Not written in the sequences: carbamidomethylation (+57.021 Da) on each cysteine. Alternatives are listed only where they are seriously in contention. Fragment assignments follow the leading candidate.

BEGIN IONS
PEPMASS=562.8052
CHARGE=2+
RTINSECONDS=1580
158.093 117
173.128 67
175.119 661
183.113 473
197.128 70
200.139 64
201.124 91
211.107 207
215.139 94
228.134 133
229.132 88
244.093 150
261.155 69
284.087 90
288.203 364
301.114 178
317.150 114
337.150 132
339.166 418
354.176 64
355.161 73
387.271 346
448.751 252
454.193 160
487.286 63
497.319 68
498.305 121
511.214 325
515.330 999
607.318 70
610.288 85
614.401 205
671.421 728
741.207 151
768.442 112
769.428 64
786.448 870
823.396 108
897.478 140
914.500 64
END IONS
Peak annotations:
| m/z | ion |
|---|---|
| 175.119 | y1 |
| 288.203 | y2 |
| 387.271 | y3 |
| 515.330 | y4 |
| 614.401 | y5 |
| 671.421 | y6 |
| 786.448 | y7 |
| 914.500 | y8 |
| 211.107 | b2 |
| 339.166 | b3 |
| 454.193 | b4 |
| 511.214 | b5 |
| 610.288 | b6 |
| 158.093 | y1-NH3 |
| 497.319 | y4-H2O |
| 498.305 | y4-NH3 |
| 768.442 | y7-H2O |
| 897.478 | y8-NH3 |
| 448.751 | y8-H2O(2+) |
| 183.113 | a2 |
| 200.139 | int(VQ-CO) |
| 228.134 | int(VQ) |
| 244.093 | int(QD) |
| 301.114 | int(QDG) |
Peptide: (-17.03)-QVQDGVQVIR
Confidence: secure, 99%
Other contenders: none
PTMs: cyclisation to pyroglutamate on the N-terminus; Elemental formula: C48H81N15O16; Calculated mass: 1123.5986 Da; Precursor error: -2.4 ppm; Explained intensity: 84%; Order not fixed by the main ion series: Q1-V2

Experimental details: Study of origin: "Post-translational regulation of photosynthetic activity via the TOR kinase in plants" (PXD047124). Species: Nicotiana benthamiana. Conditions of this sample: material: leaf; treatment: biotin labelling; extract: streptavidin enrichment of biotinylated proteins. Digestion enzyme: trypsin. Data were collected with HCD fragmentation on Q Exactive.